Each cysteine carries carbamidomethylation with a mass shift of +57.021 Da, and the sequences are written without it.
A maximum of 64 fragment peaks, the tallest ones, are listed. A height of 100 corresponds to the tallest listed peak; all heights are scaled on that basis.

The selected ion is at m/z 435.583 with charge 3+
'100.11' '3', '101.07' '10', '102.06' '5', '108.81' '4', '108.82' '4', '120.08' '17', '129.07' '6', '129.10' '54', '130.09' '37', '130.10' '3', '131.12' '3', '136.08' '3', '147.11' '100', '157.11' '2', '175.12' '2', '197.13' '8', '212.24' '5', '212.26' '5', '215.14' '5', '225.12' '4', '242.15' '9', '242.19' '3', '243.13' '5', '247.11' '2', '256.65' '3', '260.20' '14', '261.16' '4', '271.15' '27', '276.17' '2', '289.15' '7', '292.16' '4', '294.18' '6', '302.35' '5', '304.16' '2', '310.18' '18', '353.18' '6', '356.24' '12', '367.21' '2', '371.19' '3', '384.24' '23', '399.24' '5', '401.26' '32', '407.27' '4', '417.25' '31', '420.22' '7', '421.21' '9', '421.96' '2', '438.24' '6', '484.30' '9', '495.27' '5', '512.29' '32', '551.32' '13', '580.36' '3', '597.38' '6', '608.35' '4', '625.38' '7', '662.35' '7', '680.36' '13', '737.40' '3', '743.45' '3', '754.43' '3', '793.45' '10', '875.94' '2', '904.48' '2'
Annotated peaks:
147.11  y1
310.18  y2
438.24  y3
551.32  y4
680.36  y5
793.45  y6
271.15  b2
384.24  b3
512.29  b4
256.65  b4 2+
625.38  b5
129.10  y1-H2O
130.09  y1-NH3
292.16  y2-H2O
420.22  y3-H2O
421.21  y3-NH3
662.35  y5-H2O
904.48  y7-NH3
367.21  b3-NH3
495.27  b4-NH3
608.35  b5-NH3
737.40  b6-NH3
356.24  a3
484.30  a4
597.38  a5
215.14  int. LE-CO
225.12  int. LE-H2O
242.15  int. LQ
243.13  int. LE
353.18  int. QLE-H2O
371.19  int. QLE
101.07  imm. Q
102.06  imm. E
136.08  imm. Y
Best candidate: RNLQLELQYK (high)
Formula: C58H97N17O17
Monoisotopic mass: 1303.7248 Da
Backbone bonds with an ion: 8 of 9
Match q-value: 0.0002
Protein match: Large ribosomal subunit protein mL40 (MRPL28, P36527)
Protein positions: 87-96

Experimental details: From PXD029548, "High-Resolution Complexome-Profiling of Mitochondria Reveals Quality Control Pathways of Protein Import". Sample species: Saccharomyces cerevisiae. Recorded for this sample: material: isolated mitochondria; extract: digitonin-solubilised protein complexes, blue native gel slice; fraction: gel slice 113. The digestion used trypsin. The spectra were recorded on Orbitrap Exploris 480.